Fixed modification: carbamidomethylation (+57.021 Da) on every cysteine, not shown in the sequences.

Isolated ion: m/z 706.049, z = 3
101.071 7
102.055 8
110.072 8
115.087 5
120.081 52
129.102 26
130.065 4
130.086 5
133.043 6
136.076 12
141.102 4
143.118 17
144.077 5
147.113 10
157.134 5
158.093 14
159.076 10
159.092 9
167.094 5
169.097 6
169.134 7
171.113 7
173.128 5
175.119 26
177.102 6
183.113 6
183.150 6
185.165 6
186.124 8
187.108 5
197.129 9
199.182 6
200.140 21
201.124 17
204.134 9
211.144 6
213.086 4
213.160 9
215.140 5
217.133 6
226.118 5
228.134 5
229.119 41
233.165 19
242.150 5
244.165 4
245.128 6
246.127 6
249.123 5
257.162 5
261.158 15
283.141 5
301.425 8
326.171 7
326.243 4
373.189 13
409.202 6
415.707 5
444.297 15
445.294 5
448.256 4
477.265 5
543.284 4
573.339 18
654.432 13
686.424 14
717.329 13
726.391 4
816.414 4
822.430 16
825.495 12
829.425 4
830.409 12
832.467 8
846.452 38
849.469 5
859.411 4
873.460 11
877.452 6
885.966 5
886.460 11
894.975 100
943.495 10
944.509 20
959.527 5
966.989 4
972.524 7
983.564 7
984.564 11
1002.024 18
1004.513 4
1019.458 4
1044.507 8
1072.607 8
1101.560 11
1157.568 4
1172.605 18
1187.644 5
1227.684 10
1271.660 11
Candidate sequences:
- IDVPANRYDLLCLEGLVR, probability 0.90
Elemental formula: C93H154N26O28S
Calculated mass: 2115.1147 Da
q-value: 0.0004
Order not shown by the fragments: P4-Y8, G15-V17
What each peak is: 102.055 imm. E; 133.043 imm. C(cam); 136.076 imm. Y; 158.093 y1-NH3; 175.119 y1; 201.124 a2; 229.119 b2; 257.162 y2-NH3; 283.141 PAN internal; 444.297 y4; 573.339 y5; 686.424 y6; 717.329 PANRYD internal; 829.425 y7-NH3; 846.452 y7; 885.966 y15-H2O++; 886.460 y15-NH3++; 894.975 y15++; 944.509 y16++; 959.527 y8; 1002.024 y17++; 1044.507 b9; 1072.607 y9; 1187.644 y10

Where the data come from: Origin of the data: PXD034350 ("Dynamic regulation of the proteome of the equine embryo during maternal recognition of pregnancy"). The sample was taken from Equus caballus. Experimental condition: material: embryo (conceptus). Digested with trypsin. The mass spectrometer used was Q Exactive HF, with HCD as the fragmentation method.